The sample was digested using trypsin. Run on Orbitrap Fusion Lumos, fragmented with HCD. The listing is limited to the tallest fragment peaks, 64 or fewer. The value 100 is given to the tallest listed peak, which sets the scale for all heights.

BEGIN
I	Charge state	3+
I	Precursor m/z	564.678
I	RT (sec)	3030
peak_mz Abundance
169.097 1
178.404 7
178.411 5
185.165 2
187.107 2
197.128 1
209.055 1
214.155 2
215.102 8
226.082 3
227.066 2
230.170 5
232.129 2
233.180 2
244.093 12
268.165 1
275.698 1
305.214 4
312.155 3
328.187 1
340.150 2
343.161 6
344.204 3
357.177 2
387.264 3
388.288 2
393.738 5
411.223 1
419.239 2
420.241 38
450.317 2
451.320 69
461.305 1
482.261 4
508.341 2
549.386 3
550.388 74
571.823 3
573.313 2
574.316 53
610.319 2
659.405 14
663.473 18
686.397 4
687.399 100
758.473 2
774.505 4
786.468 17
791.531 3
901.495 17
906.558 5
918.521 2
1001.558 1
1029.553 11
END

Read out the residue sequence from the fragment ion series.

The precursor ion (m/z 564.678, charge 3+) has a neutral mass of 1691.012 Da.

y ions: C-terminus first, starting mass water plus a proton (19.018):
y1 451.320: +432.302 = K(+304.21)
y2 550.388: +99.068 = V
y3 663.473: +113.085 = L/I
y4 791.531: +128.058 = Q
y5 906.558: +115.027 = D
Remainder from the last y ion to MH+: 785.46 = a gap that this step does not resolve

Reading from the N-terminal end, the b series starts at a proton (1.007):
b1 420.241: +419.234 = D with the terminal +304.21
b3 574.316: +154.075 = perhaps G + P (order unknown)
b4 687.399: +113.083 = L/I
b5 786.468: +99.069 = V
b6 901.495: +115.027 = D
b7 1029.553: +128.058 = Q
Whole peptide (MH+, less water) minus the last b ion: 644.46 = a gap that this step does not resolve

Together the steps give (+304.21)-D[154.075 Da]LVDQLVK(+304.21), with each open stretch written as its mass. Any L could be I.

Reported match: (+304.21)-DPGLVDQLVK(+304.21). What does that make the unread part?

Gap 154.075 -> PG (154.074)
Peptide mass: 1691.011 Da (calculated).

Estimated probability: 99%
Peak annotations:
451.320,y1
550.388,y2
275.698,y2²⁺
663.473,y3
791.531,y4
906.558,y5
420.241,b1
574.316,b3
687.399,b4
786.468,b5
901.495,b6
1029.553,b7
774.505,y4-NH3
659.405,a4
758.473,a5
1001.558,a7
187.107,int. VD-CO
215.102,int. VD
244.093,int. DQ
268.165,int. PGL
328.187,int. LVD
343.161,int. VDQ
357.177,int. DQL
482.261,int. PGLVD
610.319,int. PGLVDQ
305.214,whole tag